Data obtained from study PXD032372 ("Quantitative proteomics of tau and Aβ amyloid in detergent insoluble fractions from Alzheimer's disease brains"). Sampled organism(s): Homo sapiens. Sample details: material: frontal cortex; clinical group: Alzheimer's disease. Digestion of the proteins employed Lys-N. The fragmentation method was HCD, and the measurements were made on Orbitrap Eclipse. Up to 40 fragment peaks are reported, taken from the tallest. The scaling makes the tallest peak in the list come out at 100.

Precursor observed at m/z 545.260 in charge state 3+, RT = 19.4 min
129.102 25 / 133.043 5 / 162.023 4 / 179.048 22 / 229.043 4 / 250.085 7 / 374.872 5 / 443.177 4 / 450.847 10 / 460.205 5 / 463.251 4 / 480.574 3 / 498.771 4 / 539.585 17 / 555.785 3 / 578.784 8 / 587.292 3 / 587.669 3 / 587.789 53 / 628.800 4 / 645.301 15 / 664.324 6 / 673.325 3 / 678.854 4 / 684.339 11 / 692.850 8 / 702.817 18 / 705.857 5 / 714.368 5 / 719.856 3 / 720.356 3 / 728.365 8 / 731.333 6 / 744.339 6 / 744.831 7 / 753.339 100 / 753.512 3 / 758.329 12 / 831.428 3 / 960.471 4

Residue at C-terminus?
That is cysteine (C).

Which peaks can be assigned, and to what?
C(cam) immonium (133.043), y(1) (179.048), y(2) (250.085), b(4)-NH3 (443.177), b(4) (460.205), p-NH3+++ (539.585), b(9)-NH3++ (555.785), y(9)-H2O++ (578.784), y(9)++ (587.789), y(10)++ (645.301), b(11)-NH3++ (684.339), b(11)++ (692.850), y(11)++ (702.817), b(12)-NH3++ (719.856), b(12)-NH3++ 13C (720.356), b(12)++ (728.365), y(12)-H2O++ (744.339), y(12)-NH3++ (744.831), y(12)++ (753.339)

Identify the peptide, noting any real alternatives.
KTDDQRNRLQEAC(cam) (confidence 0.99)